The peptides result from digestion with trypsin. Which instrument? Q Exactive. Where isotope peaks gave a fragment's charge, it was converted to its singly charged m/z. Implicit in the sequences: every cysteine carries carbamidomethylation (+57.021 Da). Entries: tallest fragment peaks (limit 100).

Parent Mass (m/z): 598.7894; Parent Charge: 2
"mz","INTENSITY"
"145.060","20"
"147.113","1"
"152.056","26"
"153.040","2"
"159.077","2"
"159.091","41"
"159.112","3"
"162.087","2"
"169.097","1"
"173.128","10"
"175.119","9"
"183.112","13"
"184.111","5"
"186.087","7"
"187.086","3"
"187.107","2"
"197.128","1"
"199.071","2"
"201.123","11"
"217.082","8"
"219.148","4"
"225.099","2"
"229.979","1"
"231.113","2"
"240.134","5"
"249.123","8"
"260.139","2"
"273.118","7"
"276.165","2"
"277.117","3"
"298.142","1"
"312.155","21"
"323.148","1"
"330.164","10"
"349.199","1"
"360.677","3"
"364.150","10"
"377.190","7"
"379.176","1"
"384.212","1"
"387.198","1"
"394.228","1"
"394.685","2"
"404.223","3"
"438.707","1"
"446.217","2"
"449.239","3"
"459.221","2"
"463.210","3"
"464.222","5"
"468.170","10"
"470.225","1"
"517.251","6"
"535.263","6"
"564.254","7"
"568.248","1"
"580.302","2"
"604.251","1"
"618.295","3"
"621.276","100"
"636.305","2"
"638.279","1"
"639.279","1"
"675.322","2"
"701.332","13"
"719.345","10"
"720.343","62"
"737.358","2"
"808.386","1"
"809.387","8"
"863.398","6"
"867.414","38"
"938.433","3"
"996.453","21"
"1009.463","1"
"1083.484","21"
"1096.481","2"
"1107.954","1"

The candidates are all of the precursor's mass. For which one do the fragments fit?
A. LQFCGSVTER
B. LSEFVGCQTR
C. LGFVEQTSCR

The answer is B.

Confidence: firm, 99%
Fragment annotation:
mz,ion
621.276,y5
720.343,y6
867.414,y7
996.453,y8
1083.484,y9
312.155,b3-H2O
183.112,b2-H2O
201.123,b2
330.164,b3
173.128,a2
364.150,int. SEF
175.119,y1
249.123,int. EF-CO
217.082,int. SE
564.254,y4
277.117,int. EF
404.223,y3
360.677,y6++
199.071,int. SE-H2O
276.165,y2
459.221,b4-H2O
604.251,y5-NH3
387.198,y3-NH3